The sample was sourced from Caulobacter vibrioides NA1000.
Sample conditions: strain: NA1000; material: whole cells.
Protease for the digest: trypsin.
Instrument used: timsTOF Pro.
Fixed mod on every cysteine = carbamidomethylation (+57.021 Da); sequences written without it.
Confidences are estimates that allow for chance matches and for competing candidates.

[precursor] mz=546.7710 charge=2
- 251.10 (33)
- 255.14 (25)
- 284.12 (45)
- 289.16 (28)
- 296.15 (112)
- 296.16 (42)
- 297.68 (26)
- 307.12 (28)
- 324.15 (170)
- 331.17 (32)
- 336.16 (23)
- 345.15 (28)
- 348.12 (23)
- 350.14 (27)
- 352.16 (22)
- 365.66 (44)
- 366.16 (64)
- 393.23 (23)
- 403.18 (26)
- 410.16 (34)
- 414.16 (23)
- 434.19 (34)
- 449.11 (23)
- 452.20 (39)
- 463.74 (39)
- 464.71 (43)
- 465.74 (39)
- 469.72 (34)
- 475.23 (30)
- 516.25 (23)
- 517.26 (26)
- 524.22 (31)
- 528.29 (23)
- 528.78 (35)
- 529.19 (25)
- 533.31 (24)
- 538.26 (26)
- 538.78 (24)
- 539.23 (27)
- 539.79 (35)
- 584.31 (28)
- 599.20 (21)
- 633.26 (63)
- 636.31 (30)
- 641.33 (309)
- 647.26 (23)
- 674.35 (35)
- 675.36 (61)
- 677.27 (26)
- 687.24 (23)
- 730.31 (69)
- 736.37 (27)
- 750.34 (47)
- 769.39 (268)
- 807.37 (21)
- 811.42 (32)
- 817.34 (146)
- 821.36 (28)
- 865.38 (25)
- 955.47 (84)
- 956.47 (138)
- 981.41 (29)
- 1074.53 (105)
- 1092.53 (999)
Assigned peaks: 255.14 y2-NH3, 296.15 a2, 324.15 b2, 434.19 b3-H2O, 452.20 b3, 469.72 y9-NH3(2+), 538.26 prec-NH3(2+), 584.31 y6, 641.33 y7, 769.39 y8, 821.36 b8, 955.47 y9, 1092.53 prec
Possible sequences: {"HWQGGPSAPR": "secure, 99%"}
PTMs: none
Elemental formula: C48H69N17O13
Theoretical neutral mass: 1091.5261 Da
Error: +1.3 ppm
Explained intensity: 53%
Cleavages seen: 5 of 9
Neutral mass: 1091.527 Da
Order not shown by the fragments: G5-A8, P9-R10